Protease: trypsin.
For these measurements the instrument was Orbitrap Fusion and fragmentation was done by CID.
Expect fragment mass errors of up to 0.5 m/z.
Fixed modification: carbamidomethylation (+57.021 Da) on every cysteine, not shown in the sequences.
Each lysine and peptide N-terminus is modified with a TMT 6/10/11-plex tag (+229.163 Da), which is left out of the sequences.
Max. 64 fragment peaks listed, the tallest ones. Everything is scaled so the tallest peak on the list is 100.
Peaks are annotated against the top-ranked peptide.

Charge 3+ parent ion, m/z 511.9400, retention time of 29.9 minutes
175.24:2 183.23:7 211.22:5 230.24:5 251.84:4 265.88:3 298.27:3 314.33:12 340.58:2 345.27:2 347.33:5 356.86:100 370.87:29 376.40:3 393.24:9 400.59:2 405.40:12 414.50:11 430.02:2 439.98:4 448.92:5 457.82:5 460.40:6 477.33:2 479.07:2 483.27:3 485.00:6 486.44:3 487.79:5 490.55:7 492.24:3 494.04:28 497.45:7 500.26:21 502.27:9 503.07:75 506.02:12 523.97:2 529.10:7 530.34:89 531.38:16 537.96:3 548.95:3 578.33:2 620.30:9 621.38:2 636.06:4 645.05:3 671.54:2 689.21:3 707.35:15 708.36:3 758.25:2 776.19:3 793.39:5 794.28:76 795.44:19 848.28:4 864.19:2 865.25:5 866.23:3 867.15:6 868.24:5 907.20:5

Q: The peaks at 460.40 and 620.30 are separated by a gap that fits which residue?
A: Taking the difference yields 159.90, in agreement with cysteine (C) with carbamidomethylation, residue mass 160.03.

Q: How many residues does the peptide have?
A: The peptide has 11 residues.

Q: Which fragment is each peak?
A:
mz,ion
175.24,y1 +R
347.33,y3 +TA
460.40,y4 +L
620.30,y5 +C
707.35,y6 +S
794.28,y7 +S
503.07,y9++ +PL
393.24,b1 +Y
530.34,b2 +H
314.33,b3++ +P
370.87,b4++ +L
414.50,b5++ +S
457.82,b6++ +S
537.96,b7++ +C
405.40,b5-H2O++
502.27,a2
506.02,parent-H2O+++
531.38,b2 isotope
621.38,y5 isotope
708.36,y6 isotope
795.44,y7 isotope

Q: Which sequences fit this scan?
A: {"YHPLSSCLTAR": "high"}

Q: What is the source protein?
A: MMS19 nucleotide excision repair protein homolog (MMS19, Q96T76), residues 813 to 823.

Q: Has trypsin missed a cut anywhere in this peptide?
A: Zero.

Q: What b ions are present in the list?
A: b1, b2, b3, b4, b5, b6 and b7.